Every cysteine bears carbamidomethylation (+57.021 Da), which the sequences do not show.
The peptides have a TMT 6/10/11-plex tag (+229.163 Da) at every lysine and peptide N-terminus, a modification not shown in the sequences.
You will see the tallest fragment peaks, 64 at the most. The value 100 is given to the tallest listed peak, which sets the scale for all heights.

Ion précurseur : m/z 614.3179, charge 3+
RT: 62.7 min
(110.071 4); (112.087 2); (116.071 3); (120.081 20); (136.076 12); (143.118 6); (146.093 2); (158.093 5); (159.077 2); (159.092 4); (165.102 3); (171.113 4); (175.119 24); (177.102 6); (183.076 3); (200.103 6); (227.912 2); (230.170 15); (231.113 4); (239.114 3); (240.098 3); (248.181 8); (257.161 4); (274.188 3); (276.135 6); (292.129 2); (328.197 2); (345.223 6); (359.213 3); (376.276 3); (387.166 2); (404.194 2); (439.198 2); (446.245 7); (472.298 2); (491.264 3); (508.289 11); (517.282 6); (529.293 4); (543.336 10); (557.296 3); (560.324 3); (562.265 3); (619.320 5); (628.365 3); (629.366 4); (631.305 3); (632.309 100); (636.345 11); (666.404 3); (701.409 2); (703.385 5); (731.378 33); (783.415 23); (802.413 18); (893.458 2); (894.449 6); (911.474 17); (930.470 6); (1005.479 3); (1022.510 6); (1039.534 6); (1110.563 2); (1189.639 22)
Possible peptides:
1. SEADVAQQFQYAVR (confidence 99%)
Modifications: only the fixed ones; Formula: C78[13C]4H126N21[15N]O26; Error: +0.0 ppm; Share of listed intensity explained: 76%; Cleavages seen: 12 of 13; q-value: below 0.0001; Taxon: Homo sapiens
Fragment matches: {"y1": 175.119, "y2": 274.188, "y3": 345.223, "y4": 508.289, "y5": 636.345, "y6": 783.415, "y7": 911.474, "y8": 1039.534, "y9": 1110.563, "b2": 446.245, "b3": 517.282, "b4": 632.309, "b5": 731.378, "b6": 802.413, "b7": 930.470, "y1-NH3": 158.093, "y2-NH3": 257.161, "y3-NH3": 328.197, "y4-NH3": 491.264, "y5-NH3": 619.320, "y7-NH3": 894.449, "y8-NH3": 1022.510, "a5": 703.385, "internal-VA-CO": 143.118, "internal-VA": 171.113, "internal-AQ": 200.103, "internal-QF": 276.135, "internal-QY": 292.129, "internal-QQF": 404.194, "internal-FQY": 439.198, "R-NH3 immonium": 112.087, "F immonium": 120.081, "Y immonium": 136.076, "whole tag": 230.170}

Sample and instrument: In terms of species, the sample is from Homo sapiens. Sample details: strain: HEK293; material: cell lysate; treatment: anti-myc co-immunoprecipitation (PMP22 bait); extract: anti-myc immunoprecipitate; method: TMT 6-plex, MudPIT LC-MS/MS. The protease here was trypsin. The technique used to fragment the peptides was HCD.